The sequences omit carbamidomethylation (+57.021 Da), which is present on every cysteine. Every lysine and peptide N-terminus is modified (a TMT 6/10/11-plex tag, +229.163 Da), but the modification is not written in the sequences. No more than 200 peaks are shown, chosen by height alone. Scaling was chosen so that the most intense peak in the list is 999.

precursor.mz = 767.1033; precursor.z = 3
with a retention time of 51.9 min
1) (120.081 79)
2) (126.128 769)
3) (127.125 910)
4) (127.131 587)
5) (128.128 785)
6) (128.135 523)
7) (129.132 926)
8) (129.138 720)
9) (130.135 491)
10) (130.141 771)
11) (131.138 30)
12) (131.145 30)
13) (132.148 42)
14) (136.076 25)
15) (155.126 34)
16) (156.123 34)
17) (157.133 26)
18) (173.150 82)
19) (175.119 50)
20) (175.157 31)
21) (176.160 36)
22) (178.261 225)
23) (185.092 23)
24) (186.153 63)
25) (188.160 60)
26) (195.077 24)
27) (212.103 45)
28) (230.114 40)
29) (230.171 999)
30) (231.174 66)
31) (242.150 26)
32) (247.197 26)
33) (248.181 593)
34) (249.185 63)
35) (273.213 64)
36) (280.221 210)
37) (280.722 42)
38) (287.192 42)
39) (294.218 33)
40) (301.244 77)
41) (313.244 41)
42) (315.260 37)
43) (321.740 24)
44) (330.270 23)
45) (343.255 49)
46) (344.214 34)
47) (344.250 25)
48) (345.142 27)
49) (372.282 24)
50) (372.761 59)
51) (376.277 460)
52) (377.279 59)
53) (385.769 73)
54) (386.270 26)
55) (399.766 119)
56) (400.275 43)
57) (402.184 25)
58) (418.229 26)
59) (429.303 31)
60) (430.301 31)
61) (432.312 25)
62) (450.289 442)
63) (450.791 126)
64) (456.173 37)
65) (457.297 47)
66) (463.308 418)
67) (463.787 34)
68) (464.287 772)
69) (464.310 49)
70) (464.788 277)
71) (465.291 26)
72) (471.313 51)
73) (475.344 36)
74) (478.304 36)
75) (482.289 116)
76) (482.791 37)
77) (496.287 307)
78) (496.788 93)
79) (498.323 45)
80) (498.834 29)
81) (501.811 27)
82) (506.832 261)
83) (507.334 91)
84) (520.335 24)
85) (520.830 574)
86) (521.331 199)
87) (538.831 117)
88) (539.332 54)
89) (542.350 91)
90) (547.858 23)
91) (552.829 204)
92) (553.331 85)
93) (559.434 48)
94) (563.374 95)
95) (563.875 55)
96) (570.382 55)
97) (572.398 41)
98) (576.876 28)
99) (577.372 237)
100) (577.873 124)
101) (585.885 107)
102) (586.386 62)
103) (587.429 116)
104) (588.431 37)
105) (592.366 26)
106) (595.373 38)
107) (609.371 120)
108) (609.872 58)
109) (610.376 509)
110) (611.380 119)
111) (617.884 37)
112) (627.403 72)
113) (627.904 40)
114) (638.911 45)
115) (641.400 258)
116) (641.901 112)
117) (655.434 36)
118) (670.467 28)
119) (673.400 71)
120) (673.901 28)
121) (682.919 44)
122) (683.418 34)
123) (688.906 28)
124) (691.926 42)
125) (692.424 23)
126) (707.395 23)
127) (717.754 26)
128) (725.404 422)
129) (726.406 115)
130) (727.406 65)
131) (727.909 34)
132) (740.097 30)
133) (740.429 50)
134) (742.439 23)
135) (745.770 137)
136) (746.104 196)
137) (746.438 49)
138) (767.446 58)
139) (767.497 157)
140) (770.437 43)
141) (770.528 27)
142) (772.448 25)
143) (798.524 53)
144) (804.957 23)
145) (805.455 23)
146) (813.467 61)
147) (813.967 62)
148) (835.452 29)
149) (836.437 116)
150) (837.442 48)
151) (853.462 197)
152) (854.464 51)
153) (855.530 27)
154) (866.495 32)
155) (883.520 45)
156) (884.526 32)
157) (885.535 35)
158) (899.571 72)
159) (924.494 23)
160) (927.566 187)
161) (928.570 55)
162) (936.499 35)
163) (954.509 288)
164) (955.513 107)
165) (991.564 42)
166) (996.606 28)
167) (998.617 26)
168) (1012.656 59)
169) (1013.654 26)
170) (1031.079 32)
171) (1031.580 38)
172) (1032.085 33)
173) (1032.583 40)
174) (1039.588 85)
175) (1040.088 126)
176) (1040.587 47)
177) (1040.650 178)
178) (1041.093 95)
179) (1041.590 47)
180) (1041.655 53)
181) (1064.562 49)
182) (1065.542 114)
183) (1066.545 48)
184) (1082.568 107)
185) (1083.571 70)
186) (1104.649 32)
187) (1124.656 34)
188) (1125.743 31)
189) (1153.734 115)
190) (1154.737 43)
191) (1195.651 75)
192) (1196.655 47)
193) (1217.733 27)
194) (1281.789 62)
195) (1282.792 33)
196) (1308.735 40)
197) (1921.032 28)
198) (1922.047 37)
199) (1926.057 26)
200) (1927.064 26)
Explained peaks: 376.277 = y1; 463.308 = y2; 610.376 = y3; 725.404 = y4; 853.462 = y5; 954.509 = y6; 1082.568 = y7; 1195.651 = y8; 1308.735 = y9; 587.429 = b1; 294.218 = b1(2+); 991.564 = b4; 496.287 = b4(2+); 1104.649 = b5; 552.829 = b5(2+); 1217.733 = b6; 609.371 = b6(2+); 673.400 = b7(2+); 592.366 = y3-H2O; 707.395 = y4-H2O; 835.452 = y5-H2O; 836.437 = y5-NH3; 418.229 = y5-H2O(2+); 936.499 = y6-H2O; 1064.562 = y7-H2O; 1065.542 = y7-NH3; 670.467 = b2-CH4SO; 798.524 = b3-CH4SO; 927.566 = b4-CH4SO; 1040.650 = b5-CH4SO; 1153.734 = b6-CH4SO; 1281.789 = b7-CH4SO; 559.434 = a1; 745.770 = precursor-CH4SO(3+); 345.142 = int TQD; 120.081 = imm F; 230.171 = tag ion; 126.128 = tag reporter; 127.125 = tag reporter; 127.131 = tag reporter; 128.128 = tag reporter; 128.135 = tag reporter; 129.132 = tag reporter; 129.138 = tag reporter; 130.135 = tag reporter; 130.141 = tag reporter; 131.138 = tag reporter; 131.145 = tag reporter; 231.174 = tag ion iso1; 377.279 = y1 iso1; 464.310 = y2 iso1; 496.788 = b4(2+) iso1; 553.331 = b5(2+) iso1; 588.431 = b1 iso1; 609.872 = b6(2+) iso1; 611.380 = y3 iso1; 673.901 = b7(2+) iso1; 726.406 = y4 iso1; 727.406 = y4 iso2; 746.104 = precursor-CH4SO(3+) iso1; 746.438 = precursor-CH4SO(3+) iso2; 837.442 = y5-NH3 iso1; 854.464 = y5 iso1; 928.570 = b4-CH4SO iso1; 955.513 = y6 iso1; 1041.655 = b5-CH4SO iso1; 1066.545 = y7-NH3 iso1; 1083.571 = y7 iso1; 1154.737 = b6-CH4SO iso1; 1196.655 = y8 iso1; 1282.792 = b7-CH4SO iso1
Assignment: KM[Oxidation]QELLQTQDFSK - near certain, 99%
Elemental formula: C93[13C]12H174N21[15N]3O30S
Theoretical neutral mass: 2298.2862 Da
Error: +0.8 ppm
Share of listed intensity explained: 59%
Bond coverage: 10 of 12
Order not fixed by the main ion series: M2-E4

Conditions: In terms of species, the sample is from Cricetulus griseus. The study compares the proteomes of antibody-producing Chinese hamster lung (CHL-YN) cells, antibody-producing CHO-K1 cells and Chinese hamster lung tissue. The aim is to find which features of the fast-growing CHL-YN host come from the tissue and which are unique to the cell line. Biological triplicates of each group were TMT10plex-labelled, pooled and fractionated into 24 fractions, so each run holds all groups. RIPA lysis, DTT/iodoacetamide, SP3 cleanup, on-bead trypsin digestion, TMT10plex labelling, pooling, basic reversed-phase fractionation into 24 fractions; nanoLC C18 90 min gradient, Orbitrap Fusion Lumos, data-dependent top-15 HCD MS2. Proteolytic enzyme: trypsin. These are HCD spectra acquired on Orbitrap Fusion Lumos.